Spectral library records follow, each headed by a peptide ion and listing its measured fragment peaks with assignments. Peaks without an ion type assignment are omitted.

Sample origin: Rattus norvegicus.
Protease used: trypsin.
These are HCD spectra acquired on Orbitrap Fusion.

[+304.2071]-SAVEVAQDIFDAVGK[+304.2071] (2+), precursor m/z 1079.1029
120.081 16 imm F
286.140 6 internal DAV
305.214 41 whole tag
315.130 11 internal AQD
364.251 6 a1
392.247 36 b1
435.288 12 a2
445.271 6 b2-H2O
451.320 63 y1
463.284 45 b2
508.341 100 y2
534.356 13 a3
562.352 46 b3
607.410 24 y3
663.398 7 a4
678.447 29 y4
691.394 76 b4
762.466 9 a5
790.463 51 b5
793.474 14 y5
861.499 28 b6
940.541 15 y6
989.559 8 b7
1053.627 9 y7
1104.585 33 b8
1367.752 6 y10
1479.767 6 b11
Estimated confidence: 99%

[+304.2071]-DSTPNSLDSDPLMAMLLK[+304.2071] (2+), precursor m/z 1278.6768
183.149 6 internal PL-CO
211.144 8 internal PL
212.103 6 internal PN
299.135 5 internal PNS
305.214 27 whole tag
342.184 6 internal PLM
413.221 6 internal PLMA
420.241 32 b1
451.320 100 y1
507.273 26 b2
527.246 5 internal PNSLD
544.261 4 internal PLMAM
564.403 34 y2
580.326 20 a3
590.310 13 b3-H2O
608.320 51 b3
677.487 19 y3
808.528 13 y4
819.416 8 b5
878.450 5 a6
879.564 12 y5
906.446 6 b6
991.535 5 a7
1010.605 10 y6
1019.534 6 b7
1134.557 8 b8
1220.740 16 y8
1221.744 17 y8 isotope
1336.617 19 b10
1337.619 22 b10 isotope
Estimated confidence: 99%

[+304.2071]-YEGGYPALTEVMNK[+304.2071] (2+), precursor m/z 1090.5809
136.076 5 imm Y
169.097 8 internal PA
231.097 4 internal TE
282.181 6 internal PAL
305.214 60 whole tag
383.228 7 internal PALT
440.282 28 a1
451.320 60 y1
468.277 48 b1
512.271 12 internal PALTE
548.336 6 y2-NH3
565.362 41 y2
569.325 8 a2
597.320 42 b2
611.340 10 internal PALTEV
654.341 16 b3
679.376 3 y3-NH3
683.368 4 a4
696.403 52 y3
711.363 55 b4
795.471 23 y4
846.430 66 a5
856.417 4 b5-H2O
874.426 100 b5
924.513 10 y5
1014.519 7 a7
1025.561 22 y6
1042.515 31 b7
1081.575 5 precursor-H2O++
1127.605 4 a8
1138.645 8 y7
1155.599 16 b8
1256.643 5 b9
1289.714 4 y9-NH3
1306.735 35 y9
1367.682 4 b10-H2O
1385.688 13 b10
1484.757 7 b11
1583.847 3 y12
1712.881 4 y13
Estimated confidence: 99%